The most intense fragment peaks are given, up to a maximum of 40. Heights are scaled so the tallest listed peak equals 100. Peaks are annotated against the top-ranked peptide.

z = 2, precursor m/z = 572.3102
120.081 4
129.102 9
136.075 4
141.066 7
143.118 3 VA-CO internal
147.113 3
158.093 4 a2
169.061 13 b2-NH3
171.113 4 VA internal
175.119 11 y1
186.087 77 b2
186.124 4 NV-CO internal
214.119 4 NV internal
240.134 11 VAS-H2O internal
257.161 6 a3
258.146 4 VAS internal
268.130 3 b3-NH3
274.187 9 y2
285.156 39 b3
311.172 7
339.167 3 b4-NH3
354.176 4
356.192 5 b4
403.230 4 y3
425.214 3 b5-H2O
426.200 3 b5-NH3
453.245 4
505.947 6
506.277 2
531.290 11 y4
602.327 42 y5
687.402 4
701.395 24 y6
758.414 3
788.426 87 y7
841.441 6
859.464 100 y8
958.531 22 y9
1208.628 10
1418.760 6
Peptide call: ANVASVAQEVR (very strong)
Molecular formula: C47H82N16O17; Precursor mass error: +1.3 ppm; Explained intensity: 86%; Backbone bonds with an ion: 9 of 10; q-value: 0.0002; Protein's organism: Sordaria macrospora; Precursor neutral mass: 1142.606 Da; Order taken from the database: A1-N2

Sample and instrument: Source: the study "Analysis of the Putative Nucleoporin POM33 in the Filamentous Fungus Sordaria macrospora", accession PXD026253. Source species: Sordaria macrospora. Conditions of this sample: material: mycelium; medium: biomalt maize medium (BMM), liquid; time: 3 days growth; extract: anti-TagRFP-T pulldown, in-gel tryptic digest. The peptides result from digestion with trypsin. Instrument = Q Exactive HF. The software merged each recognised isotope cluster into one peak at charge 1.